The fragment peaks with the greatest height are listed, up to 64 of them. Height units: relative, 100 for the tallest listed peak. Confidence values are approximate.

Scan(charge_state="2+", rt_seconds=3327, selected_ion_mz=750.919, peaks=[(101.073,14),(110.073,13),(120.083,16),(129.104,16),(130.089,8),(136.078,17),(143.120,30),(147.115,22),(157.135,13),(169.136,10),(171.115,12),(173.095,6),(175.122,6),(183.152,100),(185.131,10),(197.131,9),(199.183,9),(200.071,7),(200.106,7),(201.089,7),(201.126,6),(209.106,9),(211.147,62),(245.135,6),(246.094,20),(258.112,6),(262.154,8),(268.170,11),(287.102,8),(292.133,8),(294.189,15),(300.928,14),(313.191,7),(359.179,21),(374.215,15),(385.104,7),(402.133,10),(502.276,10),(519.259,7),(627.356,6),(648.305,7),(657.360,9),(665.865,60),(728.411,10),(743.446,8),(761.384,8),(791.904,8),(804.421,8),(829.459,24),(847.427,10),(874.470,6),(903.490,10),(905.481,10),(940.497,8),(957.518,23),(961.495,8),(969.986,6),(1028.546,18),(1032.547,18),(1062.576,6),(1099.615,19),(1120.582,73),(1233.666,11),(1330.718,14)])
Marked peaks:
| m/z | ion |
|---|---|
| 1120.582 | y9 |
| 665.865 | y11++ |
| 143.120 | a2 |
| 829.459 | y7 |
| 957.518 | y8 |
| 147.115 | y1 |
| 136.078 | imm(Y) |
| 120.083 | imm(F) |
| 129.104 | y1-H2O |
| 374.215 | internal PIY |
| 294.189 | y2 |
| 1330.718 | y11 |
| 101.073 | imm(Q) |
| 171.115 | b2 |
| 1233.666 | y10 |
| 268.170 | b3 |
| 502.276 | internal PIYQ |
| 728.411 | y6 |
| 657.360 | y11-NH3++ |
| 940.497 | y8-NH3 |
| 130.089 | y1-NH3 |
| 874.470 | b8 |
| 627.356 | y5 |
Peptide call: AVPIYQTTSFVFK, probability 0.99
Mods: none
Molecular formula: C73H109N15O19
Share of listed intensity explained: 44%
Backbone bonds with an ion: 9 of 12
Precursor neutral mass: 1499.823 Da

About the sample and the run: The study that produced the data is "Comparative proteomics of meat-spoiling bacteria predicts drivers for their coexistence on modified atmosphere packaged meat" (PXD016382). Digested with trypsin. For these measurements the instrument was Q Exactive HF-X and fragmentation was done by HCD.